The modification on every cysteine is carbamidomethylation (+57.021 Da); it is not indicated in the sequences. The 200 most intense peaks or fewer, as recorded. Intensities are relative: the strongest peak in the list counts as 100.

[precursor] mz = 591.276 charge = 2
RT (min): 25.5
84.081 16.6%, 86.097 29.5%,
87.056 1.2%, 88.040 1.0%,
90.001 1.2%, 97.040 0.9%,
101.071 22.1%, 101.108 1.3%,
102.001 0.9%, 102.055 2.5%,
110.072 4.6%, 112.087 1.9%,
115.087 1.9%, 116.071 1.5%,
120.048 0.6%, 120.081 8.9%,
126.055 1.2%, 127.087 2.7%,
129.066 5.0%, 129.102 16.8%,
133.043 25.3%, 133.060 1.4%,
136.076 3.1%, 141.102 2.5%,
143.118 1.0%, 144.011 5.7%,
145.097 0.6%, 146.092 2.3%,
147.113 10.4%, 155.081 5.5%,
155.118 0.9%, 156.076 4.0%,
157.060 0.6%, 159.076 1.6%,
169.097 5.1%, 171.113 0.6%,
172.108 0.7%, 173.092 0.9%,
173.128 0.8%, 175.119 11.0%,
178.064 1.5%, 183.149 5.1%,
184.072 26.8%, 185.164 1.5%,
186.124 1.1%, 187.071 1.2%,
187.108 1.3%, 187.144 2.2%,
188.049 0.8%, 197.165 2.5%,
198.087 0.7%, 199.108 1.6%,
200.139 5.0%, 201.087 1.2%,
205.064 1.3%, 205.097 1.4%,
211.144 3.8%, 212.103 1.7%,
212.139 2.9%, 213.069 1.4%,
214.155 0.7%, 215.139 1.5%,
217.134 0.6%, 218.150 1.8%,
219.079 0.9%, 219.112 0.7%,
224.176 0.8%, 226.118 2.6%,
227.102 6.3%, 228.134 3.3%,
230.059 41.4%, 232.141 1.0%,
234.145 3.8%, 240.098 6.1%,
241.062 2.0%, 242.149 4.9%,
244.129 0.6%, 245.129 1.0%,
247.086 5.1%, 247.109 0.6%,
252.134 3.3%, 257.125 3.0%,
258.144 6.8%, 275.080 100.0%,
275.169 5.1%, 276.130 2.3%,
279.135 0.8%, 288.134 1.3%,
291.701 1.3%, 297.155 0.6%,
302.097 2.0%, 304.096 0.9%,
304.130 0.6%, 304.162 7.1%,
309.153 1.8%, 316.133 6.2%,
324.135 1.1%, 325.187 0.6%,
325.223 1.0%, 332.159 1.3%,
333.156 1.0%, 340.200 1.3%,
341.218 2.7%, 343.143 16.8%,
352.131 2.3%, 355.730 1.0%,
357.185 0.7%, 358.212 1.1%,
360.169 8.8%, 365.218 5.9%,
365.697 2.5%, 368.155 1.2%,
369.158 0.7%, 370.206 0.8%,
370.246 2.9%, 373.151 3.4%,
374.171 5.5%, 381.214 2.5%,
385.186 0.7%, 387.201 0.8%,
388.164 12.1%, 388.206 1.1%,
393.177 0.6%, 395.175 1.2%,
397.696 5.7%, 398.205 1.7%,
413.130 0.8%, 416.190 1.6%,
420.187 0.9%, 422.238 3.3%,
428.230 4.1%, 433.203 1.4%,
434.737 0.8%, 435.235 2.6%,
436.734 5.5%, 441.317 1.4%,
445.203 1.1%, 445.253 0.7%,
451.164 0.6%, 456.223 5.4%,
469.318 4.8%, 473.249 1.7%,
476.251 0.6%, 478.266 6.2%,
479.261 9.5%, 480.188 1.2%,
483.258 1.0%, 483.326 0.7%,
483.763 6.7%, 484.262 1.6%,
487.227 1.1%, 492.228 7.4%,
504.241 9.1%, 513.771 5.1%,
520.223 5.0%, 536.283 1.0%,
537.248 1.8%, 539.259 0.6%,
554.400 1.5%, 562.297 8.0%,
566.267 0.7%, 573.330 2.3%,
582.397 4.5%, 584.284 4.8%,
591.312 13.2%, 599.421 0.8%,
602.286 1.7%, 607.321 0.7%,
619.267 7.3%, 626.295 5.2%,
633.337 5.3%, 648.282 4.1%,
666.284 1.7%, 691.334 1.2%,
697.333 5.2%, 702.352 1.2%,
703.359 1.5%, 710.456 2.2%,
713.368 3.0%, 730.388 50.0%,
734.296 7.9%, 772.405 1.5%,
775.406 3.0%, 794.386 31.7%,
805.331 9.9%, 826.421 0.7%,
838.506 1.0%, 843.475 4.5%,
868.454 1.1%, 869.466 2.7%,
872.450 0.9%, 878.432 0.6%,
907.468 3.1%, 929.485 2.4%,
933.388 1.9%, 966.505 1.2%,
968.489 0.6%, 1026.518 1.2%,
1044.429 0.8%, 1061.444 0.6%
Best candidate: CNIPAM[Oxidation]GFQK
How sure: 0.99
Formula: C50H80N14O15S2
Monoisotopic mass: 1180.5369 Da
Bonds covered: 8 of 9
Observed mass: 1180.537 Da
Order not fixed by the main ion series: C1-N2
Fragment assignments: 275.080 -> b(2) | 730.388 -> y(7)-CH4SO | 794.386 -> y(7) | 86.097 -> immonium L/I | 133.043 -> a(1) | 101.071 -> immonium Q | 129.102 -> y(1)-H2O | 84.081 -> immonium K-NH3 | 388.164 -> b(3) | 147.113 -> y(1) | 479.261 -> y(4) | 120.081 -> immonium F | 360.169 -> a(3) | 562.297 -> y(5)-CH4SO | 258.144 -> y(2)-NH3 | 316.133 -> internal PAM[Oxidation] | 397.696 -> y(7)++ | 633.337 -> y(6)-CH4SO | 626.295 -> y(5) | 697.333 -> y(6) | 247.086 -> a(2) | 275.169 -> y(2) | 520.223 -> internal PAM[Oxidation]GF | 843.475 -> y(8)-CH4SO | 648.282 -> internal PAM[Oxidation]GFQ | 373.151 -> internal PAM[Oxidation]G | 422.238 -> y(3) | 907.468 -> y(8) | 365.697 -> y(7)-CH4SO++ | 352.131 -> internal M[Oxidation]GF | 101.108 -> immonium K | 87.056 -> immonium N | 480.188 -> internal M[Oxidation]GFQ | 333.156 -> internal GFQ | 325.187 -> internal NIP
Likely also present: KIQVLQQQADDAEER (3+), giving 175.119 -> y(1) | 304.162 -> y(2) | 370.246 -> b(3) | 433.203 -> y(3) | 504.241 -> y(4) | 582.397 -> b(5) | 619.267 -> y(5) | 710.456 -> b(6) | 734.296 -> y(6) | 805.331 -> y(7) | 933.388 -> y(8) | 1061.444 -> y(9)

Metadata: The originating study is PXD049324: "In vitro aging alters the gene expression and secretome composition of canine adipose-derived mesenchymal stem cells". Sample organism: Canis lupus familiaris. Sample details: strain: adipose-derived mesenchymal stem cells; material: secretome (conditioned culture medium); health: healthy donor; medium: serum-free DMEM low glucose, 48 h; extract: TCA/deoxycholate protein precipitation, trypsin digest. Protein digestion was performed with trypsin. The instrument used was Q Exactive Plus.